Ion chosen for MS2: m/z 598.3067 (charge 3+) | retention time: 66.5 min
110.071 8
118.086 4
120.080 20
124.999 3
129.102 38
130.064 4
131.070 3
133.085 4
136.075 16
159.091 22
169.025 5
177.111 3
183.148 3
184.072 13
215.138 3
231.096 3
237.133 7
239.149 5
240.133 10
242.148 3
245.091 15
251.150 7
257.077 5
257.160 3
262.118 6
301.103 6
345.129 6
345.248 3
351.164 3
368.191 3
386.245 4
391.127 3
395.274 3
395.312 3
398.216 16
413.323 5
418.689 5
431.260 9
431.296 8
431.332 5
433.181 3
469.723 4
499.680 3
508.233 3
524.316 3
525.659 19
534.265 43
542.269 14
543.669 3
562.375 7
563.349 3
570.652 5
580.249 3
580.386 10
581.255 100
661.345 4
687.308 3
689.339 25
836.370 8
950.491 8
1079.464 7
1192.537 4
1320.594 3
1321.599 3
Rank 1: HLSFGFM(ox)QDLQQKVV [high, 99%]
Molecular formula: C81H125N21O23S
Calculated mass: 1791.8978 Da
Mass error: +0.3 ppm
Bonds covered: 9 of 14
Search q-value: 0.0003
Species: Homo sapiens
Residues the ladder does not order: H1-L2, S3-G5, Q8-D9, K13-V14
Matched peaks:
H immonium 110.071
y1 118.086
F immonium 120.080
b2 251.150
y3 345.248
b7²⁺ 418.689
b5 542.269
a6 661.345
b6 689.339
b7 836.370
b9 1079.464
b10 1192.537
b11 1320.594
b11 iso1 1321.599

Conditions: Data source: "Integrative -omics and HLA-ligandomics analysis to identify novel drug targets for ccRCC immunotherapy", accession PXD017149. Origin (species): Homo sapiens. The peptides went into the measurement without being digested by a protease. The instrument was LTQ Orbitrap, and the fragmentation method was HCD.